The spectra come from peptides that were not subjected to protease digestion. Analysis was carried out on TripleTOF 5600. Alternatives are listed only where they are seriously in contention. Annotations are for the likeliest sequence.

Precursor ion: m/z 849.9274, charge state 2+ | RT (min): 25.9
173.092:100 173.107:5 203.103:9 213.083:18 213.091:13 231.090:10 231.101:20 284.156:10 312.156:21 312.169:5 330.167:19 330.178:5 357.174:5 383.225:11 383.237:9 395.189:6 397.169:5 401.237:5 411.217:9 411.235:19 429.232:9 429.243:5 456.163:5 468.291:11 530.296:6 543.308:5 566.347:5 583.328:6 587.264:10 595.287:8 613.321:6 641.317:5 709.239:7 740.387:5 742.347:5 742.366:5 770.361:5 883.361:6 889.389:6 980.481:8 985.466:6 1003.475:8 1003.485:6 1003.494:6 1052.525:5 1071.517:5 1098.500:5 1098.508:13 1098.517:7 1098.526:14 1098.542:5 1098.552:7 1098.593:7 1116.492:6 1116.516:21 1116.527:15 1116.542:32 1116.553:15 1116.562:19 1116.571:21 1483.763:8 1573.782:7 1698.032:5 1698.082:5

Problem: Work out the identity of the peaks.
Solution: 173.09 is y(2) +PG, 583.33 is y(6), 231.10 is b(2) +TE, 330.17 is b(3) +V, 429.23 is b(4) +V, 530.30 is b(5) +T, 889.39 is b(8) +TEE, 1003.48 is b(9) +N, 1116.54 is b(10) +I, 213.08 is b(2)-H2O, 312.16 is b(3)-H2O, 411.22 is b(4)-H2O, 613.32 is b(6)-H2O, 742.37 is b(7)-H2O, 985.47 is b(9)-H2O, 1098.53 is b(10)-H2O, 203.10 is a(2), 401.24 is a(4), 213.09 is int(PD), 357.17 is int(ENI)

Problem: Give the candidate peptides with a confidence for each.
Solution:
1) TEVVTTEENIPDVVPG [99%]

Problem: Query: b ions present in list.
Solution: b2, b3, b4, b5, b8, b9 and b10.